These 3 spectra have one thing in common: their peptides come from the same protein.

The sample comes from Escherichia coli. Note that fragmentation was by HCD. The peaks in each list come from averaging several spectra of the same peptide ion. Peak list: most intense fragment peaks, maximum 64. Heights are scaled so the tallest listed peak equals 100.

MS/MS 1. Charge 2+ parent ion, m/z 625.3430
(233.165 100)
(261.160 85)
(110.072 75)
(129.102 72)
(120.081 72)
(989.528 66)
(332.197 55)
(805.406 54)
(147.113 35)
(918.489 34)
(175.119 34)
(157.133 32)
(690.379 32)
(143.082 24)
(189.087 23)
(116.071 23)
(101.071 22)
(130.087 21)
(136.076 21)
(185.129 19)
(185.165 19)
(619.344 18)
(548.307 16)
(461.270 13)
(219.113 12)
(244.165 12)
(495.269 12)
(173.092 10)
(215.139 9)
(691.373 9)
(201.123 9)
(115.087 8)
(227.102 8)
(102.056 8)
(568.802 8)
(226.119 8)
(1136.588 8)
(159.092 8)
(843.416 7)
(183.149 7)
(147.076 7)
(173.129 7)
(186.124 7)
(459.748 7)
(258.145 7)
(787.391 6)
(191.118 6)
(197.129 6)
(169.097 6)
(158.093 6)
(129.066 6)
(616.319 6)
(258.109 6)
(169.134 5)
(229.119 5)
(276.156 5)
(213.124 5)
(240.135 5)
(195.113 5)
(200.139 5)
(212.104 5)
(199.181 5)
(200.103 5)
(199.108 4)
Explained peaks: 102.056 is imm. E, 115.087 is internal-AA-CO, 120.081 is imm. F, 129.102 is y_1-H2O, 130.087 is y_1-NH3, 143.082 is internal-AA, 147.113 is y_1, 157.133 is internal-AL-CO, 185.129 is internal-AL, 186.124 is internal-GK, 191.118 is internal-FA-CO, 201.123 is internal-LD-CO, 219.113 is internal-FA, 229.119 is internal-LD, 233.165 is a_2, 258.109 is internal-DAA, 258.145 is y_2-H2O, 261.160 is b_2, 276.156 is y_2, 332.197 is b_3, 459.748 is y_9++, 461.270 is y_4, 495.269 is y_10++, 548.307 is y_5, 568.802 is y_11++, 619.344 is y_6, 690.379 is y_7, 691.373 is y_7 M+1, 787.391 is y_8-H2O, 805.406 is y_8, 918.489 is y_9, 989.528 is y_10, 1136.588 is y_11
Possible identities: {"LFALDAASGKEK": 0.99}

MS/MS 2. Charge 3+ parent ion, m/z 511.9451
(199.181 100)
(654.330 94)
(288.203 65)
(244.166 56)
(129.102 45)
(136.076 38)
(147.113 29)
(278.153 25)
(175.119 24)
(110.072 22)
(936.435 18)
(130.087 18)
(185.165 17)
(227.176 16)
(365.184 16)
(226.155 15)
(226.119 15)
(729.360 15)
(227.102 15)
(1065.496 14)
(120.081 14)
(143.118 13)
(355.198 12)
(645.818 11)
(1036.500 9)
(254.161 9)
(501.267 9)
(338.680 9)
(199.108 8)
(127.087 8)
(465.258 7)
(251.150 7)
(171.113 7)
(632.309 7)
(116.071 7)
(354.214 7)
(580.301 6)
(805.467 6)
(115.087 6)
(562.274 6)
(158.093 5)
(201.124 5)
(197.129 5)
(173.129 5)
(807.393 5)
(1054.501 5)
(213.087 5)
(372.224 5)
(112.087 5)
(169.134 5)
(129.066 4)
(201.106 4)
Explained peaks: 112.087 is imm. R-NH3, 129.102 is y_1-H2O, 130.087 is y_1-NH3, 147.113 is y_1, 199.181 is a_2, 226.119 is internal-QP, 226.155 is y_2-H2O, 227.176 is b_2, 244.166 is y_2, 254.161 is internal-PR, 354.214 is y_3-H2O, 355.198 is y_3-NH3, 365.184 is y_6++, 372.224 is y_3, 465.258 is internal-PRGPG, 501.267 is y_4, 632.309 is y_5, 654.330 is y_12++, 729.360 is y_6, 805.467 is b_8, 1054.501 is y_10
Possible identities: {"LIPRGPGNPMEQPK": 0.99}

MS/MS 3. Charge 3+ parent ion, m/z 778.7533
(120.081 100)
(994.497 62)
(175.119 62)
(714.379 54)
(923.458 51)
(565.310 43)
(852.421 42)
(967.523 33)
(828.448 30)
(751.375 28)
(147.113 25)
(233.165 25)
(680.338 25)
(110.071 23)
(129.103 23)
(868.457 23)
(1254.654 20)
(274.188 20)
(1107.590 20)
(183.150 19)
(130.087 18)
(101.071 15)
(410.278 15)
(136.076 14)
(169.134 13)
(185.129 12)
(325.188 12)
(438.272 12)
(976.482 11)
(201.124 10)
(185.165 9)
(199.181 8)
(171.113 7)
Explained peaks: 120.081 is imm. F, 136.076 is imm. Y, 171.113 is b_2, 175.119 is y_1, 185.129 is internal-IA, 201.124 is internal-IS, 325.188 is b_4, 410.278 is a_5, 438.272 is b_5, 565.310 is y_4, 680.338 is y_5, 751.375 is y_6, 852.421 is y_7, 868.457 is b_10, 923.458 is y_8, 967.523 is b_11, 976.482 is y_9-H2O, 994.497 is y_9, 1107.590 is y_10, 1254.654 is y_11
Possible identities: {"LGGPISTAGNVLFIAATADNYLR": 0.99}

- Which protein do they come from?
  Quinoprotein glucose dehydrogenase (gcd, P15877).

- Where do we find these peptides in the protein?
  LFALDAASGKEK (236-247), LIPRGPGNPMEQPK (617-630), LGGPISTAGNVLFIAATADNYLR (712-734).

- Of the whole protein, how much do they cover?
  6% (49 of 796 residues).